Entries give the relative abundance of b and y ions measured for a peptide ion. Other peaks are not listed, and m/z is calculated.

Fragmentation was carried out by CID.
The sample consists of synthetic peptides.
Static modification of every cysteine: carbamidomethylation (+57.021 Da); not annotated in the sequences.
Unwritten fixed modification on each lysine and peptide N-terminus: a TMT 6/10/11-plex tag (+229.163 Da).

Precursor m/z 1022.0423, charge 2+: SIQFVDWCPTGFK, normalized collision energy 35
317.2022; 40 = b1
376.2757; 90 = y1
430.2863; 80 = b2
523.3442; 50 = y2
558.3448; 200 = b3
580.3656; 120 = y3
681.4133; 40 = y4
705.4133; 260 = b4
778.4661; 599 = y5
804.4817; 240 = b5
863.9448; 10 = y12++
919.5087; 999 = b6
938.4967; 300 = y6
1105.5880; 170 = b7
1124.5760; 779 = y7
1239.6029; 360 = y8
1265.6187; 260 = b8
1338.6714; 140 = y9
1463.7190; 40 = b10
1485.7397; 130 = y10
1520.7405; 20 = b11
1613.7983; 50 = y11
1667.8090; 50 = b12
1726.8824; 30 = y12

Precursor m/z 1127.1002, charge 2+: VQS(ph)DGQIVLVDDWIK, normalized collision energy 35
329.2386; 30 = b1
376.2757; 999 = y1
457.2972; 91 = b2
489.3598; 605 = y2
559.3264; 182 = y7++
608.8606; 121 = y8++
665.4026; 91 = y9++
675.4391; 787 = y3
729.4319; 393 = y10++
739.3225; 363 = b4
757.9426; 151 = y11++
790.4661; 696 = y4
796.3440; 121 = b5
815.4561; 424 = y12++
898.9553; 454 = y13++
905.4930; 757 = y5
924.4025; 726 = b6
962.9846; 303 = y14++
1004.5614; 817 = y6
1037.4866; 878 = b7
1117.6455; 303 = y7
1136.5551; 303 = b8
1216.7139; 363 = y8
1249.6390; 242 = b9
1329.7980; 303 = y9
1348.7075; 242 = b10
1457.8566; 151 = y10
1463.7345; 454 = b11
1514.8781; 545 = y11
1578.7614; 212 = b12
1629.9049; 242 = y12
1764.8407; 121 = b13
1796.9033; 30 = y13
1877.9248; 363 = b14

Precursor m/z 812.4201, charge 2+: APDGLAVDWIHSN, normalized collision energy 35
301.2073; 80 = b1
357.1517; 220 = y3
470.2358; 40 = y4
513.2870; 340 = b3
570.3085; 20 = b4
656.3151; 180 = y5
683.3926; 100 = b5
702.8773; 559 = b11++
746.3933; 819 = b12++
754.4297; 200 = b6
771.3420; 80 = y6
853.4981; 220 = b7
870.4105; 40 = y7
941.4476; 30 = y8
968.5250; 749 = b8
1111.5531; 150 = y10
1154.6044; 360 = b9
1267.6884; 999 = b10
1323.6328; 90 = y12

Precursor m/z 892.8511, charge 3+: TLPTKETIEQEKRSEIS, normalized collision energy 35
331.2179; 143 = b1
444.3019; 167 = b2
474.7874; 238 = y6++
500.3338; 48 = b5++
564.8551; 167 = b6++
591.3097; 95 = y5
603.3380; 262 = y8++
615.3789; 143 = b7++
642.4024; 24 = b4
667.8593; 71 = y9++
671.9210; 119 = b8++
724.4013; 71 = y10++
736.4423; 285 = b9++
774.9252; 381 = y11++
800.4716; 285 = b10++
839.4465; 523 = y12++
864.9929; 975 = b11++
948.5676; 214 = y6
999.6603; 48 = b5
1018.0754; 71 = y13++
1043.6218; 119 = b12++
1068.5992; 48 = y14++
1077.6101; 71 = y7
1117.1256; 999 = y15++
1121.6724; 48 = b13++
1128.7029; 143 = b6
1165.1884; 95 = b14++
1173.6677; 333 = y16++
1205.6687; 95 = y8
1229.7506; 119 = b7
1334.7113; 95 = y9
1447.7954; 24 = y10
1471.8772; 119 = b9
1548.8430; 48 = y11
1728.9784; 71 = b11

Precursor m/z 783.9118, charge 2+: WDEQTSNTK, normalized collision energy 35
376.2757; 130 = y1
416.2495; 160 = b1
477.3234; 110 = y2
531.2765; 999 = b2
591.3663; 110 = y3
660.3190; 280 = b3
678.3984; 210 = y4
788.3776; 40 = b4
889.4253; 120 = b5
907.5046; 200 = y6
976.4573; 50 = b6
1036.5472; 789 = y7
1090.5002; 80 = b7
1151.5742; 310 = y8
1191.5480; 60 = b8

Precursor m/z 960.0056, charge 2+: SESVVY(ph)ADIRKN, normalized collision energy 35
317.2022; 20 = b1
446.2448; 120 = b2
473.2876; 30 = y6++
490.3187; 50 = y2
533.2769; 50 = b3
594.8024; 20 = y7++
632.3453; 120 = b4
644.3366; 30 = y8++
646.4198; 100 = y3
693.8708; 30 = y9++
715.3499; 30 = b10++
731.4137; 180 = b5
737.3868; 100 = y10++
759.5038; 999 = y4
801.9081; 40 = y11++
874.5308; 120 = y5
893.9789; 649 = b11++
945.5679; 100 = y6
974.4434; 80 = b6
1045.4805; 40 = b7
1160.5074; 949 = b8
1188.5975; 70 = y7
1273.5914; 30 = b9
1287.6660; 50 = y8
1386.7344; 30 = y9
1429.6926; 40 = b10
1473.7664; 70 = y10
1602.8090; 10 = y11

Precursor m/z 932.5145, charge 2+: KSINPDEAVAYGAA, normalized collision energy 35
587.4281; 20 = b1
622.3195; 120 = y7
657.3769; 350 = b8++
674.4601; 20 = b2
706.9111; 599 = b9++
742.4297; 999 = b10++
787.5442; 30 = b3
823.9614; 420 = b11++
852.4720; 569 = b12++
866.3890; 10 = y9
887.9906; 629 = b13++
901.5871; 110 = b4
963.4418; 10 = y10
1113.6669; 60 = b6
1242.7095; 20 = b7
1313.7466; 30 = b8
1412.8149; 50 = b9
1483.8521; 30 = b10